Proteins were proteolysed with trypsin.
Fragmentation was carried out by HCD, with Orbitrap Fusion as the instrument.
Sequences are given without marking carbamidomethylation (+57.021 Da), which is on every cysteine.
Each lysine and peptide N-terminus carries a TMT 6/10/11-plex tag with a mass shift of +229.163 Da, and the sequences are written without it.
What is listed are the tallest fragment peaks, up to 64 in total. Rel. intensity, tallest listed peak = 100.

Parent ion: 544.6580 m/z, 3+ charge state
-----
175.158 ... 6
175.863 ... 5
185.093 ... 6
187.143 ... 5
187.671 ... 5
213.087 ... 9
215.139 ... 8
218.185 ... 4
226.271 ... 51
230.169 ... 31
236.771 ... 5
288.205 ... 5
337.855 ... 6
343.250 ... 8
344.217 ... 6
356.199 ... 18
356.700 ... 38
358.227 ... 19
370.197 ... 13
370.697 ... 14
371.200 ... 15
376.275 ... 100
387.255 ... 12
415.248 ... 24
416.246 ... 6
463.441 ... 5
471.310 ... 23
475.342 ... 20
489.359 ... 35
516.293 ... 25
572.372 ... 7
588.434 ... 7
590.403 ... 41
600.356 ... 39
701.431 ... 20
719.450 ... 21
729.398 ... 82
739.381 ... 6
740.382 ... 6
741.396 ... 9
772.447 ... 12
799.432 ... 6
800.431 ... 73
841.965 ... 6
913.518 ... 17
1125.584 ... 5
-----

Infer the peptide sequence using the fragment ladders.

For the precursor at m/z 544.6580 in charge state 3+, the neutral mass is 1630.952 Da.

From a start of water plus a proton (19.018), the y ions read from the C-terminal end:
y1 376.275: +357.257 = K(+229.16)
y2 489.359: +113.084 = L/I
y3 590.403: +101.044 = T
y4 719.450: +129.047 = E
Last y ion to whole peptide (MH+): 912.51 = a gap, left open

Take a proton (1.007) as the start and read the b series from the N-terminus:
b1 358.227: +357.220 = Q with the terminal +229.16
b2 471.310: +113.083 = L/I
b3 600.356: +129.046 = E
b4 729.398: +129.042 = E
b5 800.431: +71.033 = A
b6 913.518: +113.087 = L/I

Match: QLEEALETLK, calculated mass 1630.955 Da. Note that the steps do not separate L from I.

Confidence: 99%
Labelled peaks:
187.14,internal TL-CO
215.14,internal TL
230.17,cleaved tag
358.23,b(1)
376.28,y(1)
471.31,b(2)
489.36,y(2)
590.40,y(3)
600.36,b(3)
701.43,y(4)-H2O
719.45,y(4)
729.40,b(4)
800.43,b(5)
913.52,b(6)
1125.58,b(8)-H2O